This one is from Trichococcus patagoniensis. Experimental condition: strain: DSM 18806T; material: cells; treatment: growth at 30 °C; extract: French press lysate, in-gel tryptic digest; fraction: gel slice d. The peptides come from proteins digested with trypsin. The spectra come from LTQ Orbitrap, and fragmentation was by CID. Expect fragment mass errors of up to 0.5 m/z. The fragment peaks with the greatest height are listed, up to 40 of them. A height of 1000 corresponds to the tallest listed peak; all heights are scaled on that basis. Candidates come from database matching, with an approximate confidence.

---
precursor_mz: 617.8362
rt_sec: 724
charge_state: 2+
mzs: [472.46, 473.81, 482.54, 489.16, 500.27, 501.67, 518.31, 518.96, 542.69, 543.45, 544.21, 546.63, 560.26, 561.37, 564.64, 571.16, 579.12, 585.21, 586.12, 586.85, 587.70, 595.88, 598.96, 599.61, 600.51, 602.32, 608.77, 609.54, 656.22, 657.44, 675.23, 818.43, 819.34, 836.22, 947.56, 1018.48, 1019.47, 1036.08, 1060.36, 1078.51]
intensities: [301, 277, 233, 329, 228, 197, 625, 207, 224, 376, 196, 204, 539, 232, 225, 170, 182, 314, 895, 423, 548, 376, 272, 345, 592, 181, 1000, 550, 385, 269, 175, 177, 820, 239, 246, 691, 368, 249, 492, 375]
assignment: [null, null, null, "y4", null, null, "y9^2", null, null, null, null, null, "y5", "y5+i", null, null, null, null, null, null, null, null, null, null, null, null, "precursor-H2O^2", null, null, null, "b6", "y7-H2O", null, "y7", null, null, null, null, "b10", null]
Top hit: AQAQYIATGRR (0.99)
Chemical formula: C52H87N19O16; Error: +0.0 ppm; Bond coverage: 5 of 10; Species: Trichococcus patagoniensis; Neutral mass: 1233.658 Da